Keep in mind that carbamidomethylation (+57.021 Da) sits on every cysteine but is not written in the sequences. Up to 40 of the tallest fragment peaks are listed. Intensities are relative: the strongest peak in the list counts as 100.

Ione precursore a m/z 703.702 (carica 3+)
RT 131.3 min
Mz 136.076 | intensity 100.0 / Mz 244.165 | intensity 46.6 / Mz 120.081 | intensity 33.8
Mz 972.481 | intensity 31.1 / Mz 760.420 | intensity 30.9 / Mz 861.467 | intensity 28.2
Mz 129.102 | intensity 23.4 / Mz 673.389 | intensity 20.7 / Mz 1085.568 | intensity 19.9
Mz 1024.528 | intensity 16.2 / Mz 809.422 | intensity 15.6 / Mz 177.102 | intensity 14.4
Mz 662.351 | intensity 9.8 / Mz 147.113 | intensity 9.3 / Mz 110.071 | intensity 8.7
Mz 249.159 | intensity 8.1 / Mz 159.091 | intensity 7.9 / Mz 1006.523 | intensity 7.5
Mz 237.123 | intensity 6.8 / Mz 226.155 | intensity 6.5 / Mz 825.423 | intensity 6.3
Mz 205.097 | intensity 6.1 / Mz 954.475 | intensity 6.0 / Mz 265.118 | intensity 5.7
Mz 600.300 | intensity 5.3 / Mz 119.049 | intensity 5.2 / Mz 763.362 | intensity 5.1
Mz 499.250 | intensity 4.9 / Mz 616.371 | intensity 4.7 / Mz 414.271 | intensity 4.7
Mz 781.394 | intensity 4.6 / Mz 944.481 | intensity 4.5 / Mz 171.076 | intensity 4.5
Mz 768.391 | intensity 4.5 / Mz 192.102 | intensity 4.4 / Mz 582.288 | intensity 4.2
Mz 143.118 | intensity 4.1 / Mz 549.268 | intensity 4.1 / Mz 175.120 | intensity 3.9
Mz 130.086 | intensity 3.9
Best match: GFTDKLFYIYTSGTTGLPK (confidence 0.99)
Modified residues: none; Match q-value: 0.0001; From protein: Long-chain fatty acid transport protein 4 (Slc27a4, Q91VE0); Observed mass: 2108.084 Da; Residues whose order the peaks leave open: G1-F2, T3-K5, G16-L17
Identified fragments:
Mz 136.076 | intensity 100.0 | annotation imm Y / Mz 244.165 | intensity 46.6 | annotation y2 / Mz 120.081 | intensity 33.8 | annotation imm F
Mz 972.481 | intensity 31.1 | annotation b8 / Mz 760.420 | intensity 30.9 | annotation y8 / Mz 861.467 | intensity 28.2 | annotation y9
Mz 129.102 | intensity 23.4 | annotation y1-H2O / Mz 673.389 | intensity 20.7 | annotation y7 / Mz 1085.568 | intensity 19.9 | annotation b9
Mz 1024.528 | intensity 16.2 | annotation y10 / Mz 809.422 | intensity 15.6 | annotation b7 / Mz 177.102 | intensity 14.4 | annotation a2
Mz 662.351 | intensity 9.8 | annotation b6 / Mz 147.113 | intensity 9.3 | annotation y1 / Mz 110.071 | intensity 8.7 | annotation ?
Mz 249.159 | intensity 8.1 | annotation y5-H2O^2 / Mz 159.091 | intensity 7.9 | annotation ? / Mz 1006.523 | intensity 7.5 | annotation y10-H2O
Mz 237.123 | intensity 6.8 | annotation YT-CO internal / Mz 226.155 | intensity 6.5 | annotation y2-H2O / Mz 825.423 | intensity 6.3 | annotation ?
Mz 205.097 | intensity 6.1 | annotation b2 / Mz 954.475 | intensity 6.0 | annotation b8-H2O / Mz 265.118 | intensity 5.7 | annotation YT internal
Mz 600.300 | intensity 5.3 | annotation ? / Mz 119.049 | intensity 5.2 | annotation ? / Mz 763.362 | intensity 5.1 | annotation ?
Mz 499.250 | intensity 4.9 | annotation ? / Mz 616.371 | intensity 4.7 | annotation y6 / Mz 414.271 | intensity 4.7 | annotation y4
Mz 781.394 | intensity 4.6 | annotation ? / Mz 944.481 | intensity 4.5 | annotation a8 / Mz 171.076 | intensity 4.5 | annotation ?
Mz 768.391 | intensity 4.5 | annotation ? / Mz 192.102 | intensity 4.4 | annotation ? / Mz 582.288 | intensity 4.2 | annotation ?
Mz 143.118 | intensity 4.1 | annotation ? / Mz 549.268 | intensity 4.1 | annotation b5 / Mz 175.120 | intensity 3.9 | annotation ?
Mz 130.086 | intensity 3.9 | annotation y1-NH3

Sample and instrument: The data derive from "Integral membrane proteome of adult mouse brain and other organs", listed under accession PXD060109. The sample originates from Mus musculus. Sample details: genotype: wild type; material: bladder; extract: integral membrane fraction (carbonate-extracted); time: adult. Proteins were subjected to digestion with trypsin.